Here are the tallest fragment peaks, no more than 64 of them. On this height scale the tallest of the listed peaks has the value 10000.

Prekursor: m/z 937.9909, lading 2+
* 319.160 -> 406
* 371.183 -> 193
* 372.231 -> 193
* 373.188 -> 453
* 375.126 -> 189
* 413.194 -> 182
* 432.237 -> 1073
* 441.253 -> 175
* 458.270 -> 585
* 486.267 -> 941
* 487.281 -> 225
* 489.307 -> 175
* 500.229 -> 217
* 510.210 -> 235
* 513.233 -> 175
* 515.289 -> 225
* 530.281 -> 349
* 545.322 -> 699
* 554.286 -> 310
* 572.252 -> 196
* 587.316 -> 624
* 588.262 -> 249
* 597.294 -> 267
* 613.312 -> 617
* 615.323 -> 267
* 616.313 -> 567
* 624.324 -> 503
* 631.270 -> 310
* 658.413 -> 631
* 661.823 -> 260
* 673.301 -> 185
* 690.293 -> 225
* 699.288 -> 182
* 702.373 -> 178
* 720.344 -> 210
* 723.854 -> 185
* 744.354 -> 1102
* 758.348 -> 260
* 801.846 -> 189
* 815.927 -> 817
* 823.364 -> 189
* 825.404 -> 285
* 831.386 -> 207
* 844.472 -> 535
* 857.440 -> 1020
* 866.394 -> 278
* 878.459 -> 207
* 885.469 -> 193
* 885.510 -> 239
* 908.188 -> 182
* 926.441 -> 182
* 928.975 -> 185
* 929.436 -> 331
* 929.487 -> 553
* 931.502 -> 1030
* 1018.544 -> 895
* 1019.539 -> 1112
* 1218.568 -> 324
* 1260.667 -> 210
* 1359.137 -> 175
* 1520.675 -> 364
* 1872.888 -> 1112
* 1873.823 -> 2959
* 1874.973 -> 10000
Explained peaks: y3 (319.16); y4 (432.24); y5 (545.32); y6 (658.41); y8 (844.47); y9 (931.50); y10 (1018.54); y12 (1260.67); y16++ (815.93); b4 (373.19); b5 (486.27); b6 (615.32); b7 (744.35); b8 (857.44); a6 (587.32); p-H2O++ (928.98); p-NH3++ (929.49); p (1874.97); y10 iso1 (1019.54)
Hits:
  MIAGLEEISSGELIIDGK, confident
Chemical formula: C81H139N19O29S; Precursor mass error: -1.8 ppm; Backbone bonds with an ion: 12 of 17; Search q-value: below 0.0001

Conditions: The proteins underwent trypsin digestion.